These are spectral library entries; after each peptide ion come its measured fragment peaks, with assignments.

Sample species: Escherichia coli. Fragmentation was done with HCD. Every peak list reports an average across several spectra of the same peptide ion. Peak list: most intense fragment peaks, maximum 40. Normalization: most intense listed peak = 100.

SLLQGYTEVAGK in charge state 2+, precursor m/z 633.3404
```text
101.071 10% imm(Q);
102.055 11% imm(E);
110.072 21%;
120.081 28%;
129.102 38% y1-H2O;
130.086 11% y1-NH3;
131.118 12%;
134.993 9%;
136.076 57% imm(Y);
143.118 10% internal VA-CO;
147.113 19% y1;
171.113 9% internal VA;
173.092 12%;
173.129 86% a2;
175.119 24%;
178.054 14%;
201.087 10%;
201.123 96% b2;
204.134 18% y2;
210.025 13%;
242.150 31% internal LQ;
275.172 24% y3;
303.419 27%;
314.207 16% b3;
341.147 10%;
347.193 11%;
347.695 14%;
374.240 12% y4;
467.735 13% y9-H2O^2;
604.331 18% y6;
611.281 10%;
612.280 12%;
624.315 24%;
725.361 11%;
726.366 12%;
767.393 14% y7;
824.416 100% y8;
935.447 34% y9-NH3;
952.472 34% y9;
1065.560 23% y10
```
Certainty: secure, 99%